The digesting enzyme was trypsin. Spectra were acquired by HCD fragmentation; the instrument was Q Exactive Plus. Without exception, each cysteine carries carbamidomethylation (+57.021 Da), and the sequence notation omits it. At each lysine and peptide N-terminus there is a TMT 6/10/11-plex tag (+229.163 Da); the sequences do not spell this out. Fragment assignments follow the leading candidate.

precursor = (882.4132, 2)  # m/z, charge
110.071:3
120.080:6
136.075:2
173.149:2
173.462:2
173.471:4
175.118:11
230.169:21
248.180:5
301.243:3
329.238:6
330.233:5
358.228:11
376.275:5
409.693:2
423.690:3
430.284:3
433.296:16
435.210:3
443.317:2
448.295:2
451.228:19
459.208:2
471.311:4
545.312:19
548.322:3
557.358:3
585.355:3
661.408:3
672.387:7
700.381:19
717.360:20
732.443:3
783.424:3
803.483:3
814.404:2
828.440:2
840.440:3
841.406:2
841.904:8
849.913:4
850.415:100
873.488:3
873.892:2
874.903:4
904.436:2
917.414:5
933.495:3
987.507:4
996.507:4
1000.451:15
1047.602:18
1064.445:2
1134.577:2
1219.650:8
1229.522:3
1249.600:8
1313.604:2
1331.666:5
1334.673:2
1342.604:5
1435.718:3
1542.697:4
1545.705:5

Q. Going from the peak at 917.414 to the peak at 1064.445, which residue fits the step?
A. Peak-to-peak difference 147.031; matches methionine (M) with oxidation, residue mass 147.035.

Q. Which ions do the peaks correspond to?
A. 175.118 y1 +R; 451.228 y3 +FE; 917.414 y7; 459.208 y7(2+); 1064.445 y8 +M(ox); 358.228 b1 +Q; 471.311 b2 +L; 585.355 b3 +N; 700.381 b4 +D; 904.436 b6 +M(ox)G; 1313.604 b9 +FFD; 1000.451 y8-CH4SO; 1229.522 y10-CH4SO; 1342.604 y11-CH4SO; 840.440 b6-CH4SO; 987.507 b7-CH4SO; 1134.577 b8-CH4SO; 1249.600 b9-CH4SO; 330.233 a1; 443.317 a2; 557.358 a3; 672.387 a4; 850.415 precursor-CH4SO(2+); 873.892 precursor-NH3(2+); 120.080 immonium F; 230.169 tag ion

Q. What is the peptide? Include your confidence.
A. QLNDM(ox)GFFDFER
Probability: 99%
Other possibilities: -

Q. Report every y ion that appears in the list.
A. y1, y3, y7 and y8.

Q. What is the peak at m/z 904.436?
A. What appears at m/z 904.436 is b6, namely the first 6 residues (QLNDMG), charge 1+.